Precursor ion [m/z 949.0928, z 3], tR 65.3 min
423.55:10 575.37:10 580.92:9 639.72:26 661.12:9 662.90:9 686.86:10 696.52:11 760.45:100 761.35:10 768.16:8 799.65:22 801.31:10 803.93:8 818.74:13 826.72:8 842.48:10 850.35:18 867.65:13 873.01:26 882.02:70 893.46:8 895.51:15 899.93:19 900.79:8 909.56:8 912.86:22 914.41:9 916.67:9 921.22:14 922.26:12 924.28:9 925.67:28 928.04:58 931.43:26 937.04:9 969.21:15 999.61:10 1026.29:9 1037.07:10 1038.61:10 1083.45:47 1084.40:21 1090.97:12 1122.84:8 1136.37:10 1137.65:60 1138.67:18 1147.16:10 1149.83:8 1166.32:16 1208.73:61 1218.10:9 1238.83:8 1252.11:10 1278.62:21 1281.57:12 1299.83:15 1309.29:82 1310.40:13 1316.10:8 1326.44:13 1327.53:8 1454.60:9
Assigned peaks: y11 (1083.45) | y14 +SGV (1326.44) | y16 +GA (1454.60) | b10++ (580.92) | b11++ +C(cam) (661.12) | b14++ +AGA (760.45) | b15++ +S (803.93) | b17++ +GV (882.02) | b18++ +S (925.67) | b19++ +S (969.21) | b21++ +C(cam)M(ox) (1122.84) | b23++ +GD (1208.73) | b24++ +S (1252.11) | b26++ +GG (1309.29) | b18-H2O++ (916.67) | b12++ or b6-H2O (696.52) | b17-H2O++ or b26+++ (873.01) | y11 13C (1084.40) | y14 13C (1327.53)
Putative peptide: WGTKIKDAM(ox)IC(cam)AGASGVSSC(cam)M(ox)GDSGGPL - very likely, 90%
Matched intensity: 45%
Backbone bonds with an ion: 12 of 27
Protein match: Chymotrypsinogen A (P00766)
Protein positions: 172-199
Species: Bos taurus
Measured neutral mass: 2844.257 Da
Residues whose order the peaks leave open: W1-I10, G13-A14, G16-V17, C20-M21, G22-D23, P27-L28

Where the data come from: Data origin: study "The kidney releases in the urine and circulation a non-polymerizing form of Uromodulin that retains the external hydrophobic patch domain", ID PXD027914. Taxonomy: Homo sapiens. Conditions of this sample: method: Orbitrap Fusion Lumos, chymotrypsin digest, CID. Protease: chymotrypsin. The experiment used CID for fragmentation. The fragment scans are low resolution (about ±0.5 m/z).